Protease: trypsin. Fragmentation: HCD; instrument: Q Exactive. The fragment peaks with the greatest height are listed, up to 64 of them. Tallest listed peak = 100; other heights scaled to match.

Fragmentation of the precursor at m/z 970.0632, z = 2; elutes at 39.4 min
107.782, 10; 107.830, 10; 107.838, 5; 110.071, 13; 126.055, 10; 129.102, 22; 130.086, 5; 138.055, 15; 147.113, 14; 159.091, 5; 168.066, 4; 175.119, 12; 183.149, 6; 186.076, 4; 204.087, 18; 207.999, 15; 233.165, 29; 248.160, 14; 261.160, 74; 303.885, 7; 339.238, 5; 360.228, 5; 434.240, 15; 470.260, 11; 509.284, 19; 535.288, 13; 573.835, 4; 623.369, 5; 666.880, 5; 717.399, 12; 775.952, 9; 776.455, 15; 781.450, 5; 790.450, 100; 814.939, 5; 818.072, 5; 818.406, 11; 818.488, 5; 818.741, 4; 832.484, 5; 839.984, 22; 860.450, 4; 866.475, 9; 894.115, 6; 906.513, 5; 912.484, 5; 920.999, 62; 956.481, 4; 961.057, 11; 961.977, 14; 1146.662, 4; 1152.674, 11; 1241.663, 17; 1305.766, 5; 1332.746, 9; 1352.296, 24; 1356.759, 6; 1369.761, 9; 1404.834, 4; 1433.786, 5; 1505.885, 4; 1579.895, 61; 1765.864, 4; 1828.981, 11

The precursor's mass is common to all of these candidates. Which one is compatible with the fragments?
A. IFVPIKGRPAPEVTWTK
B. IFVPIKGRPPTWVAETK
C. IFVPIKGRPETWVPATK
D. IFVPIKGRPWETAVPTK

A fits best. Number of matched b and y ions: 15 for A, 9 for B, 9 for C and 9 for D.

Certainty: almost certain, 99%
Annotated peaks:
ion	m/z
y1-H2O	129.102
y1-NH3	130.086
y1	147.113
imm. W	159.091
a2	233.165
y2	248.160
b2	261.160
int(PIK)	339.238
b3	360.228
y3	434.240
y4	535.288
y14-H2O++	781.450
y14++	790.450
y15++	839.984
y7	860.450
prec-H2O++	961.057
y11	1241.663
b12	1305.766
y12	1369.761
b13	1404.834
b14	1505.885
y14	1579.895